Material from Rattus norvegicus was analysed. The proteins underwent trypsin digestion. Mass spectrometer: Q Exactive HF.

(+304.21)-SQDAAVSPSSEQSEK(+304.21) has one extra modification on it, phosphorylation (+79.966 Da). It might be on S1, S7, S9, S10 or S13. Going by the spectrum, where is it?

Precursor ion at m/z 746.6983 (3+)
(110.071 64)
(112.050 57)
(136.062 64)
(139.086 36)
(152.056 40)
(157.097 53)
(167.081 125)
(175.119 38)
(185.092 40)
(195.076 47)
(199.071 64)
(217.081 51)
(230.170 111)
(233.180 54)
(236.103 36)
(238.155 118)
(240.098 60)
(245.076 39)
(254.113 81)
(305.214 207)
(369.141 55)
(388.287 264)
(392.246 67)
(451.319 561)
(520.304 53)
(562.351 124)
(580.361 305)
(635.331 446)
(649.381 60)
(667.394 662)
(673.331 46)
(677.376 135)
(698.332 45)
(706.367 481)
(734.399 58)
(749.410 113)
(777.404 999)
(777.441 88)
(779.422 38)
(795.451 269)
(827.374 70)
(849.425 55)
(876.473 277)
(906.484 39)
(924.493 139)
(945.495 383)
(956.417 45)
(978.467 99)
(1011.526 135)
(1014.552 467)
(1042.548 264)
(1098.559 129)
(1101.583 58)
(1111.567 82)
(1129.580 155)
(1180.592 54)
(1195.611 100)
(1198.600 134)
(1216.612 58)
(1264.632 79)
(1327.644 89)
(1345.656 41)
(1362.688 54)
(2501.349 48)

The assignment to S7 agrees with y7 at 1098.559 and y8 at 1195.611, while the assignment to S9 does not. Judged by y6 at 1011.526, y7 at 1098.559 and y8 at 1195.611, the fit is to S7 and not to S10. Ion(s) b3 at 635.331, b4 at 706.367 and b5 at 777.404: match for S7, no match for S1. S7 is the modified position, so the peptide reads (+304.21)-SQDAAVS(+79.97)PSSEQSEK(+304.21).

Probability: 99%
What each peak is: y1 = 451.32, y2 = 580.36, y3 = 667.39, y4 = 795.45, y5 = 924.49, y6 = 1011.53, y7 = 1098.56, y8 = 1195.61, b1 = 392.25, b2 = 520.30, b3 = 635.33, b4 = 706.37, b5 = 777.40, b6 = 876.47, y2-H2O = 562.35, y3-H2O = 649.38, y4-H2O = 777.44, y5-H2O = 906.48, y9-H3PO4 = 1264.63, b7-H3PO4 = 945.50, b8-H3PO4 = 1042.55, b9-H3PO4 = 1129.58, b10-H3PO4 = 1216.61, b11-H3PO4 = 1345.66, a5 = 749.41, internal-PS-CO = 157.10, internal-PS-H2O = 167.08, internal-PS = 185.09, internal-SE-H2O = 199.07, internal-SE = 217.08, whole tag = 305.21